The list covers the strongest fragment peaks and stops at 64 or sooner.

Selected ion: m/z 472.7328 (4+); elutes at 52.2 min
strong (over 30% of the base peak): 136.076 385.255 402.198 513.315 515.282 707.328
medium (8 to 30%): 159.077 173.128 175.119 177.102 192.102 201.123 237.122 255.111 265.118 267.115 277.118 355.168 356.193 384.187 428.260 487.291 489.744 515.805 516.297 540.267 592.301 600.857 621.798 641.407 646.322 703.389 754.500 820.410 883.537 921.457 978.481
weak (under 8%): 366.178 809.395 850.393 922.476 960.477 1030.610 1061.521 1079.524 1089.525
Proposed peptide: KGTDIMYTGTLDCWRK [high]
PTMs: none
Formula: C82H130N22O25S2
Calculated mass: 1886.9019 Da
Mass error: +0.1 ppm
Explained intensity: 53%
Bonds covered: 9 of 15
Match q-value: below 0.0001
Species: Mus musculus
Neutral mass: 1886.902 Da
Order not fixed by the main ion series: K1-D4, C13-K16
Peak identities: 592.301 is y4; 707.328 is y5; 820.410 is y6; 921.457 is y7; 978.481 is y8; 489.744 is y8²⁺; 1079.524 is y9; 540.267 is y9²⁺; 621.798 is y10²⁺; 402.198 is b4; 515.282 is b5; 646.322 is b6; 960.477 is y8-H2O; 1061.521 is y9-H2O; 384.187 is b4-H2O; 159.077 is internal GT; 237.122 is internal YT-CO; 265.118 is internal YT; 136.076 is Imm-Y
Looks chimeric with: GGTGLFELKQPLR (3+, m/z 472.61): 175.119 is y1; 385.255 is y3; 513.315 is y4; 641.407 is y5; 883.537 is y7

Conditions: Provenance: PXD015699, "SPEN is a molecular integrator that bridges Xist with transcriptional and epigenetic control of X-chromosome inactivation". Sample from Mus musculus. Conditions of this sample: material: nuclear extract; extract: GFP-trap immunoprecipitate. Proteins were digested with trypsin. Spectra from Q Exactive HF-X, fragmentation method HCD.